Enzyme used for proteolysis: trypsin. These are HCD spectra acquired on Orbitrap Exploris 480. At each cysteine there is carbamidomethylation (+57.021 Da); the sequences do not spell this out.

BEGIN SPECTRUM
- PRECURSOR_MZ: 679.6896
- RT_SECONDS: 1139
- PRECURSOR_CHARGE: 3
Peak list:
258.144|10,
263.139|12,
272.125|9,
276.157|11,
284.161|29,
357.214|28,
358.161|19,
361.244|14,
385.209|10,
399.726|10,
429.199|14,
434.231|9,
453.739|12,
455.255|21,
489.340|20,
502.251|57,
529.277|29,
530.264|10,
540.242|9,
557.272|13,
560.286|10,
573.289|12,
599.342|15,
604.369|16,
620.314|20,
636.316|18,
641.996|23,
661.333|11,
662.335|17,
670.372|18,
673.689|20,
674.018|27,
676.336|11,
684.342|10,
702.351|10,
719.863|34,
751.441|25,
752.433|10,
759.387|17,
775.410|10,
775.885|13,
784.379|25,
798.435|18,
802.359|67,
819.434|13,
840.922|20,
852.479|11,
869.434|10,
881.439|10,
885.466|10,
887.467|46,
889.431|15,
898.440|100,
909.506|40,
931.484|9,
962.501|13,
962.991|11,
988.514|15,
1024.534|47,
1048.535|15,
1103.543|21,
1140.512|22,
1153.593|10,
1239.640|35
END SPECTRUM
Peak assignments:
357.214 → b(3)
358.161 → internal DLE
361.244 → y(3)
399.726 → b(7) 2+
429.199 → internal DLEA
434.231 → b(8)-H2O 2+
455.255 → y(8) 2+
489.340 → y(4)
599.342 → b(5)
604.369 → y(5)
620.314 → y(11) 2+
641.996 → y(17) 3+
670.372 → b(6)
673.689 → precursor-H2O 3+
674.018 → precursor-NH3 3+
684.342 → y(12) 2+
719.863 → y(13) 2+
751.441 → y(6)
775.885 → y(14)-NH3 2+
784.379 → y(14) 2+
798.435 → b(7)
840.922 → y(15) 2+
852.479 → y(7)
885.466 → b(8)
889.431 → y(16)-H2O 2+
898.440 → y(16) 2+
909.506 → y(8)
962.501 → y(17) 2+
1024.534 → y(9)
1239.640 → y(11)
Peptide: LKDLEAQSQDGTFDKLTK [high]
Mods: none
Mass error: +2.1 ppm
Intensity explained: 54%
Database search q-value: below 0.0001
Neutral mass: 2036.047 Da
Order not fixed by the main ion series: L16-K18